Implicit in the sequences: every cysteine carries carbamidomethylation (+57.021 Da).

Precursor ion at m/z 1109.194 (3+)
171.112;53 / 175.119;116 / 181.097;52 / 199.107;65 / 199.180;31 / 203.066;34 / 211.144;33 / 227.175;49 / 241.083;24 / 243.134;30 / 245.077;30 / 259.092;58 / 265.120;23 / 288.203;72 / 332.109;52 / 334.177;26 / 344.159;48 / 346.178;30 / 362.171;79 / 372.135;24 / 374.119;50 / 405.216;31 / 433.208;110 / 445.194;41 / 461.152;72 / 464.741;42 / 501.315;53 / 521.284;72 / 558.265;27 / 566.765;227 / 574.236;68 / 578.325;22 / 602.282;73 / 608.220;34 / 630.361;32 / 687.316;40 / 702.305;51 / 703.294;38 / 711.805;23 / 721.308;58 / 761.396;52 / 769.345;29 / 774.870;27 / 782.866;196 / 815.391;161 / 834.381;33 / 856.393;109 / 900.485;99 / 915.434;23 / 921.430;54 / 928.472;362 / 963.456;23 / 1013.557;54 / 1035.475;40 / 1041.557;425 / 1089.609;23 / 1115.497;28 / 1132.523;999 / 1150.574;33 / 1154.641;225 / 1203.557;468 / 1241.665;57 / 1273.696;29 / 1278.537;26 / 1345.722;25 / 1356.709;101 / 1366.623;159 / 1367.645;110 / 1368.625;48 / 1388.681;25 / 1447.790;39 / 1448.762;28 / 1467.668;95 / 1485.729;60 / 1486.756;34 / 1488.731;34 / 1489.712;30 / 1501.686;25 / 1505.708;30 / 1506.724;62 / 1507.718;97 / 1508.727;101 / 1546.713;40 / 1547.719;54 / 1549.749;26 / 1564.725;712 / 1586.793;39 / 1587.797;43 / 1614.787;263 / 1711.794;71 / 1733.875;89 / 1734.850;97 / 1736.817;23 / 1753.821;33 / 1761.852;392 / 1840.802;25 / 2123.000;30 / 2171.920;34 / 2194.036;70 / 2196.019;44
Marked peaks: 175.119 -> y_1+ +R; 288.203 -> y_2+ +I; 501.315 -> y_4+ +NV; 630.361 -> y_5+ +E; 761.396 -> y_6+ +M; 921.430 -> y_7+ +C; 1035.475 -> y_8+ +N; 1132.523 -> y_9+ +P; 566.765 -> y_9++; 1203.557 -> y_10+ +A; 602.282 -> y_10++; 1366.623 -> y_11+ +Y; 1467.668 -> y_12+ +T; 1564.725 -> y_13+ +P; 782.866 -> y_13++; 1711.794 -> y_14+ +F; 856.393 -> y_14++; 2171.920 -> y_18+; 702.305 -> b_6+; 815.391 -> b_7+ +I; 928.472 -> b_8+ +I; 464.741 -> b_8++; 1041.557 -> b_9+ +I; 521.284 -> b_9++; 1154.641 -> b_10+ +L; 1241.665 -> b_11+ +S; 1356.709 -> b_12+ +D; 1485.729 -> b_13+ +E; 1614.787 -> b_14+ +E; 1761.852 -> b_15+ +F; 2123.000 -> b_18+ +PTY; 2194.036 -> b_19+ +A; 1115.497 -> y_9-NH3+; 1546.713 -> y_13-H2O+; 1013.557 -> a_9+; 1586.793 -> a_14+; 171.112 -> internal PT-CO; 181.097 -> internal PT-H2O; 199.107 -> internal PT; 199.180 -> internal II-CO; 203.066 -> internal DS; 227.175 -> internal II; 241.083 -> internal EE-H2O; 243.134 -> internal EI; 245.077 -> internal DE; 259.092 -> internal EE; 265.120 -> internal TY; 332.109 -> internal DSE; 344.159 -> internal PTY-H2O; 346.178 -> internal FPT; 362.171 -> internal PTY; 372.135 -> internal PNC; 374.119 -> internal DEE; 433.208 -> internal PTYA; 445.194 -> internal DSEI; 461.152 -> internal SDEE; 1547.719 -> y_13-H2O+ isotope; 1587.797 -> a_14+ isotope
Leading candidate: VDRDSEIIILSDEEFPTYAPNCMENVIR (confidence 0.99)
Mods: only the fixed ones
Matched intensity: 80%
Bonds covered: 21 of 27
Source protein: NADH oxidase (nox, O67007)
Protein positions: 22-49
Organism: Aquifex aeolicus
Order not fixed by the main ion series: V1-E6, N25-V26

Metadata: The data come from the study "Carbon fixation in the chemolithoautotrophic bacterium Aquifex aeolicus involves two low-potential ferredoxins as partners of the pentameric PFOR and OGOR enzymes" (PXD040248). Sample source (organism): Aquifex aeolicus. The sample: strain: VF5; material: cells; medium: SME mineral medium with thiosulfate under H2/CO2; time: late exponential phase; extract: total protein extract (5% SDS), S-Trap digestion. Digest: trypsin. Fragment spectra were generated by HCD and measured on Q Exactive.